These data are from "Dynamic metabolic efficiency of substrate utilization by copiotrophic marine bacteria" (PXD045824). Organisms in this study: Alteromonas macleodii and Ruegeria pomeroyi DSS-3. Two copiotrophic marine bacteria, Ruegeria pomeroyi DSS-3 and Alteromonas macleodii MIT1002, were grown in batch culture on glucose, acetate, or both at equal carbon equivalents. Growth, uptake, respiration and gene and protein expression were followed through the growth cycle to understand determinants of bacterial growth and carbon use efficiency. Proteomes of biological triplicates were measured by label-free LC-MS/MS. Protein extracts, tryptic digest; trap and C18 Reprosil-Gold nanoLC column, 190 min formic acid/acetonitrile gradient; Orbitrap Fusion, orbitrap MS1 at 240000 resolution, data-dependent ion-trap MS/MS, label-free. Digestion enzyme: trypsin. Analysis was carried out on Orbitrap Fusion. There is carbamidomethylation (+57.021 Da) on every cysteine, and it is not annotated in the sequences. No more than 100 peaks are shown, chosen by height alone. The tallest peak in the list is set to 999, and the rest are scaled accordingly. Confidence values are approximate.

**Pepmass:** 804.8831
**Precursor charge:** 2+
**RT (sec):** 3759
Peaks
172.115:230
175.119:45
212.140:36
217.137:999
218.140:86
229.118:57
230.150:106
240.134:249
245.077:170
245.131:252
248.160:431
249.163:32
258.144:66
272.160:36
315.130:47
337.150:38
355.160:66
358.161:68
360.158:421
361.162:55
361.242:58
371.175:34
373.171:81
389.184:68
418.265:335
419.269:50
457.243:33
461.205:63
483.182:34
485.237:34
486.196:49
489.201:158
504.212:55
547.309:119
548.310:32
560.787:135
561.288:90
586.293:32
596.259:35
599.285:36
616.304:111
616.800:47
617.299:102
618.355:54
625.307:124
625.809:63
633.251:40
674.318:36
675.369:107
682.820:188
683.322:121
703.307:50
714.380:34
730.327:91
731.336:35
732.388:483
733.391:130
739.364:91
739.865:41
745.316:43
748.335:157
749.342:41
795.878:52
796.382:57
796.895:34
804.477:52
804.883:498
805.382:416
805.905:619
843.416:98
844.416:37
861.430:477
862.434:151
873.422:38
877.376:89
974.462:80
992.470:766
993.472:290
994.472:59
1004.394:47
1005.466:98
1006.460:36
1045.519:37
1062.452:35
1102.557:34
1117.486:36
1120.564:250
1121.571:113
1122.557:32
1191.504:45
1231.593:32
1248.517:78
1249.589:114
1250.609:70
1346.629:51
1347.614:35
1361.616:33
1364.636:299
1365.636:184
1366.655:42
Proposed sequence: MIDEKMEGGAEGLTK - 0.99
Formula: C66H113N17O25S2; Share of listed intensity explained: 84%; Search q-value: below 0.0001; Source protein: Small ribosomal subunit protein uS2 (rpsB, Q5LRZ4); Position in protein: 118-132; Observed mass: 1607.752 Da; Residues whose order the peaks leave open: G9-A10, T14-K15
Marked peaks:
  217.137 a2
  218.140 a2+i
  229.118 internal ID
  230.150 y2-H2O
  240.134 internal EK-H2O
  245.077 internal DE
  245.131 b2
  248.160 y2
  249.163 y2+i
  258.144 internal EK
  272.160 internal GLT
  315.130 internal EGGA
  355.160 internal DEK-H2O
  358.161 internal IDE
  360.158 b3
  361.162 b3+i
  361.242 y3
  371.175 internal EKM-H2O
  373.171 internal DEK
  389.184 internal EKM
  418.265 y4
  419.269 y4+i
  461.205 a4
  489.201 b4
  504.212 internal DEKM
  547.309 y5
  548.310 y5+i
  560.787 y11(2+)
  561.288 y11(2+)+i
  596.259 b11(2+)
  599.285 b5-H2O
  616.304 y12-H2O(2+)
  616.800 y12-H2O(2+)+i
  617.299 b5
  625.307 y12(2+)
  625.809 y12(2+)+i
  675.369 y7
  682.820 y13(2+)
  683.322 y13(2+)+i
  714.380 y8-H2O
  730.327 b6-H2O
  731.336 b6-H2O+i
  732.388 y8
  733.391 y8+i
  739.364 y14(2+)
  739.865 y14(2+)+i
  748.335 b6
  749.342 b6+i
  795.878 precursor-H2O(2+)
  796.382 precursor-H2O(2+)+i
  804.883 precursor(2+)
  805.382 precursor(2+)+i
  843.416 y9-H2O
  844.416 y9-H2O+i
  861.430 y9
  862.434 y9+i
  877.376 b7
  974.462 y10-H2O
  992.470 y10
  993.472 y10+i
  994.472 y10+2i
  1062.452 b10
  1102.557 y11-H2O
  1120.564 y11
  1121.571 y11+i
  1191.504 b11
  1231.593 y12-H2O
  1248.517 b12
  1346.629 y13-H2O
  1347.614 y13-NH3
  1361.616 b13
  1364.636 y13
  1365.636 y13+i